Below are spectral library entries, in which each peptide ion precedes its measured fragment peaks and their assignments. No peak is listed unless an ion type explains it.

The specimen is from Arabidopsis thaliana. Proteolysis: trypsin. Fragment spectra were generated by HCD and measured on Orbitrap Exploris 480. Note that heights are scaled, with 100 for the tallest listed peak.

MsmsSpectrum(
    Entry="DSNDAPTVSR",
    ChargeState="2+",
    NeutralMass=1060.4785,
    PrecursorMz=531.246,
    peak_mz=[158.0929, 175.0719, 175.1196, 184.0726, 185.0563, 199.1085, 202.0831, 203.0669, 230.0779, 245.1249, 262.1518, 280.1650, 299.0994, 300.0833, 301.1158, 317.1101, 361.2203, 388.1477, 414.1270, 415.1111, 432.1372, 462.2692, 503.1750, 541.3112, 542.2963, 559.3212, 630.3582, 745.3853, 841.4253, 842.4056, 859.4293],
    intensity=[4, 15, 6, 2, 3, 1, 5, 9, 9, 2, 9, 10, 4, 2, 3, 5, 3, 1, 5, 3, 11, 7, 2, 3, 4, 100, 33, 19, 1, 4, 9],
    ann=["y1-NH3", "a2", "y1", "int. SN-H2O", "b2-H2O", "int. PT", "int. SN", "b2", "int. ND", "y2-NH3", "y2", "y5 2+", "b3-H2O", "b3-NH3", "int. NDA", "b3", "y3", "int. SNDA", "b4-H2O", "b4-NH3", "b4", "y4", "b5", "y5-H2O", "y5-NH3", "y5", "y6", "y7", "y8-H2O", "y8-NH3", "y8"]
)
Reliability: 99%

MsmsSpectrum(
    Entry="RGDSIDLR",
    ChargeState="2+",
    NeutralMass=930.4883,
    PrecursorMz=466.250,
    peak_mz=[157.1088, 158.0928, 175.1194, 271.1772, 288.2036, 329.1575, 416.1901, 457.7391, 501.2787, 529.2736, 603.3470, 627.2745, 644.3008, 718.3745, 757.3856, 775.3974],
    intensity=[4, 4, 15, 6, 100, 8, 2, 8, 2, 4, 5, 12, 85, 3, 4, 6],
    ann=["y1-H2O", "y1-NH3", "y1", "y2-NH3", "y2", "b3", "b4", "precursor-NH3 2+", "a5", "b5", "y5", "b6-NH3", "b6", "y6", "b7", "y7"]
)
Reliability: 99%

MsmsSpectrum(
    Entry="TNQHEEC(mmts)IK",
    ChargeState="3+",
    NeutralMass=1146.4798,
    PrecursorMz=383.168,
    peak_mz=[129.1026, 130.0867, 147.1132, 198.0880, 199.0729, 216.0987, 260.1978, 402.6743, 409.1935, 457.6983, 458.1925, 509.2113, 515.2126, 523.7244, 538.2401, 649.2730, 667.2776, 804.3403],
    intensity=[100, 79, 99, 7, 7, 8, 22, 31, 15, 21, 30, 9, 20, 18, 14, 11, 29, 27],
    ann=["y1-H2O", "y1-NH3", "y1", "b2-H2O", "b2-NH3", "b2", "y2", "y6 2+", "y3", "y7-H2O 2+", "y7-NH3 2+", "int. NQHE", "y8-NH3 2+", "y8 2+", "y4", "y5-H2O", "y5", "y6"]
)
Reliability: 99%

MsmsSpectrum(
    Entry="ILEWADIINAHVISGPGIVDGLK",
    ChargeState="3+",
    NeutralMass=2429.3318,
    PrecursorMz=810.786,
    peak_mz=[147.1134, 159.0919, 199.1811, 215.1395, 227.1762, 243.1342, 316.1313, 317.2202, 323.1474, 356.2199, 373.1516, 432.2480, 502.1934, 531.3138, 738.9213, 795.4574, 798.4756, 851.9933, 852.4974, 855.4971, 909.5139, 942.5273, 945.0334, 1038.0699, 1055.6085, 1093.5807, 1102.5989, 1154.6836, 1159.1338, 1291.7493, 1476.8279],
    intensity=[9, 26, 100, 11, 62, 10, 8, 17, 7, 18, 8, 13, 7, 15, 7, 15, 14, 8, 9, 21, 23, 29, 38, 25, 44, 11, 27, 26, 9, 19, 16],
    ann=["y1", "imm(W)", "a2", "int. LE-CO", "b2", "int. LE", "int. EW", "y3", "int. NAH", "b3", "int. WAD", "y4", "int. EWAD", "y5", "y15 2+", "y16 2+", "y8", "y17 2+", "y17 2+ iso1", "y9", "y18 2+", "y10", "y19 2+", "y20 2+", "y11", "y21-H2O 2+", "y21 2+", "y12", "y22 2+", "y13", "y15"]
)
Reliability: 99%

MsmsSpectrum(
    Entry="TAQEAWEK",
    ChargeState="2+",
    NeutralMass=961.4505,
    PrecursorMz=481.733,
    peak_mz=[129.1025, 130.0865, 145.0975, 147.1130, 155.0822, 159.0921, 173.0926, 200.1032, 240.0989, 258.1101, 258.1251, 258.1455, 276.1558, 301.1511, 311.1366, 316.1315, 329.1459, 386.6855, 462.2354, 515.2266, 533.2732, 644.3071, 662.3160, 772.3644, 773.3494, 790.3748, 861.4136],
    intensity=[17, 11, 100, 19, 3, 19, 35, 6, 4, 7, 4, 12, 14, 3, 2, 5, 11, 19, 17, 2, 23, 4, 26, 9, 33, 27, 12],
    ann=["y1-H2O", "y1-NH3", "a2", "y1", "b2-H2O", "imm(W)", "b2", "int. AQ", "int. QE-H2O", "int. QE", "int. AW", "y2-H2O", "y2", "b3", "int. AQE-H2O", "int. WE", "int. AQE", "y6-H2O 2+", "y3", "int. QEAW", "y4", "y5-H2O", "y5", "y6-H2O", "y6-NH3", "y6", "y7"]
)
Reliability: 99%

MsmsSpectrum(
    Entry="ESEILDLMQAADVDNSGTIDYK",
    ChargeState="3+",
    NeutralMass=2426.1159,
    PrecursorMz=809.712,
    peak_mz=[147.1135, 229.1196, 258.1092, 310.1776, 328.1148, 330.1661, 346.1246, 360.1577, 425.2040, 441.1993, 459.2097, 554.2880, 783.3936, 800.4096, 897.4377, 1012.4634, 1111.5278, 1226.5607, 1297.5936],
    intensity=[33, 36, 26, 53, 44, 24, 45, 21, 31, 43, 44, 22, 50, 50, 38, 100, 36, 43, 32],
    ann=["y1", "int. LD", "int. AAD", "y2", "b3-H2O", "int. SEI", "b3", "int. DLM", "y3", "b4-H2O", "b4", "b5-H2O", "y7", "b7", "y8", "y9", "y10", "y11", "y12"]
)
Reliability: 99%